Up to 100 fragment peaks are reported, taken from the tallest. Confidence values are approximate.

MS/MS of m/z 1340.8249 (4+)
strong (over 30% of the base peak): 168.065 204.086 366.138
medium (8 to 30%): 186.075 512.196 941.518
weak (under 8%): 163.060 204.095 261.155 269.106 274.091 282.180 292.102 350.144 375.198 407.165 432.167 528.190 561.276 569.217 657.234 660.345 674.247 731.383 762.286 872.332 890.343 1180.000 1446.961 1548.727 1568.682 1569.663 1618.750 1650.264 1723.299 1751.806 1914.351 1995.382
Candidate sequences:
* MHYDQSQPPYYN(HexNAc5Hex5Fuc1NeuAc1)VTAM(ox)NVPIAVWNGGK via the M+1 peak (0.90)
Modifications: an N-glycan of composition HexNAc5Hex5Fuc1NeuAc1 on N12 and oxidation on M16
Molecular formula: C226H344N42O103S2
Calculated mass: 5358.2413 Da
Explained intensity: 92%
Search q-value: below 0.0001
Neutral mass: 5359.270 Da (M+1 peak)
Residues whose order the peaks leave open: M1-H2, D4-S6, P8-V18, P19-I20, G25-K27
Fragment assignments:
HexNAc-2H2O oxonium: 168.065
HexNAc-H2O oxonium: 186.075
HexNAc oxonium: 204.086
y3: 261.155
b2: 269.106
NeuAc-H2O oxonium: 274.091
int PIA: 282.180
NeuAc oxonium: 292.102
HexHexNAc oxonium: 366.138
y4: 375.198
b3: 432.167
HexHexNAcFuc oxonium: 512.196
Hex2HexNAc oxonium: 528.190
y5: 561.276
HexHexNAcNeuAc oxonium: 657.234
y6: 660.345
y7: 731.383
b6: 762.286
b7-H2O: 872.332
b7: 890.343
y9: 941.518
Y0++: 1548.727
Y1++: 1650.264
Y1+Fuc++: 1723.299
Y2++: 1751.806

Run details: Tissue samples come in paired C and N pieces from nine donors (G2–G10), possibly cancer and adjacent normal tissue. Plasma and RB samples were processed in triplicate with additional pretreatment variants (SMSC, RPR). The protease used was trypsin. These are HCD spectra.